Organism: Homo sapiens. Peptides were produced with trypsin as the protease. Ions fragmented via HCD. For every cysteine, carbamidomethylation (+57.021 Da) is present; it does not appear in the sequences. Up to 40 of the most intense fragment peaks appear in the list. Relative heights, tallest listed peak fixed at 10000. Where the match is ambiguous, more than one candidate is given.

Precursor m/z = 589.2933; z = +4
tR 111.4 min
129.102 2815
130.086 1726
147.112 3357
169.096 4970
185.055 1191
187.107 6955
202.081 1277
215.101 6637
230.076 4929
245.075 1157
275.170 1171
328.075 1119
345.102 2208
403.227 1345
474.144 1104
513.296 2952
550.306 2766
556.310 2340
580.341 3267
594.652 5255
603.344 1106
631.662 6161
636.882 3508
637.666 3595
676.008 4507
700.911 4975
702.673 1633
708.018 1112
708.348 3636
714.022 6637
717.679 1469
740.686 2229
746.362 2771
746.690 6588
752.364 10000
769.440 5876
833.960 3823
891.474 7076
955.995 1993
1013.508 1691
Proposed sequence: VDNDEN[Deamidated]EHQLSLRTVSLGAGAK
Conf.: 98%
Could also be: nothing close
Modified residues: deamidation on N6; Chemical formula: C97H160N30O38; Theoretical neutral mass: 2353.1510 Da; Share of listed intensity explained: 74%; Bonds covered: 14 of 21; Protein match: Nucleophosmin (NPM1, P06748); Protein's organism: Homo sapiens; Measured neutral mass: 2353.144 Da; Stretches of unproven order: S11-V15, S16-L17, G18-A19, G20-A21
Peak assignments: [(129.102, "y1-H2O"), (130.086, "y1-NH3"), (147.112, "y1"), (187.107, "a2"), (202.081, "internal-DN-CO"), (215.101, "b2"), (230.076, "internal-DN"), (245.075, "internal-DE"), (275.170, "y3"), (345.102, "internal-DND"), (403.227, "y5"), (474.144, "internal-DNDE"), (513.296, "y15³⁺"), (556.310, "y16³⁺"), (580.341, "y12²⁺"), (594.652, "y17³⁺"), (603.344, "y7"), (636.882, "y13²⁺"), (637.666, "y18³⁺"), (676.008, "y19³⁺"), (700.911, "y14²⁺"), (714.022, "y20³⁺"), (752.364, "y21³⁺"), (769.440, "y15²⁺"), (833.960, "y16²⁺"), (891.474, "y17²⁺"), (955.995, "y18²⁺"), (1013.508, "y19²⁺")]